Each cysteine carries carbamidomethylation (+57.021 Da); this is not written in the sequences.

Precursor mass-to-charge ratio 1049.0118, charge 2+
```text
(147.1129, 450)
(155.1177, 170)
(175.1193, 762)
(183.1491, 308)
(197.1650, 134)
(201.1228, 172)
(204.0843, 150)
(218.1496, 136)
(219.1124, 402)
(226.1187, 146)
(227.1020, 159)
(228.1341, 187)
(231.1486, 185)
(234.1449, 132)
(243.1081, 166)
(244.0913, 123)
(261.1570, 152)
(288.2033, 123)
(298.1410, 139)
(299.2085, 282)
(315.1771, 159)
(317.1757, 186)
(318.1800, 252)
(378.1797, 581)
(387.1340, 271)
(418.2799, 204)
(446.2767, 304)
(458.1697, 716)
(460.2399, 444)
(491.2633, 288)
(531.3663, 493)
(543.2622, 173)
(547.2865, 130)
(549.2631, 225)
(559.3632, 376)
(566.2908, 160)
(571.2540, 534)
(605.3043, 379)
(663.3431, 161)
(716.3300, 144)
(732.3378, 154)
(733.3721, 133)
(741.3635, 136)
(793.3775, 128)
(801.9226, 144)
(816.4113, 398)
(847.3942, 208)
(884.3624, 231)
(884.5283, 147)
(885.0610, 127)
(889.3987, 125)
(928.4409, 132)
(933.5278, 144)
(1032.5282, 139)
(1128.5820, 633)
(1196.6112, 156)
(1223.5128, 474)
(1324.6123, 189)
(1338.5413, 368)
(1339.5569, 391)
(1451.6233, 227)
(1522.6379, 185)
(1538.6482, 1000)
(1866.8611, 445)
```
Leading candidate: KVAFISIDCESNQNLCAK
Assignment confidence: very high, 99%
Other contenders: -
Modifications: only the fixed ones
Theoretical neutral mass: 2096.0031 Da
Mass error: +2.9 ppm
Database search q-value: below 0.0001
Protein match: Putative thioredoxin-like protein (A0A3Q0KNS8)
Location: 76-93
Species: Schistosoma mansoni
Observed mass: 2096.009 Da
Stretches of unproven order: K1-A3, C9-N12
Fragment assignments:
* 147.1129 = y1
* 201.1228 = y2-NH3
* 218.1496 = y2
* 299.2085 = b3
* 318.1800 = int VAF
* 378.1797 = y3
* 418.2799 = a4
* 446.2767 = b4
* 491.2633 = y4
* 531.3663 = a5
* 559.3632 = b5
* 605.3043 = y5
* 716.3300 = y6-NH3
* 733.3721 = y6
* 1223.5128 = y10
* 1338.5413 = y11
* 1451.6233 = y12
* 1538.6482 = y13

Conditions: Taxon: Schistosoma mansoni. Experimental condition: material: male head; time: adult, 45 days after mouse infection; sex: male. Digestion: trypsin.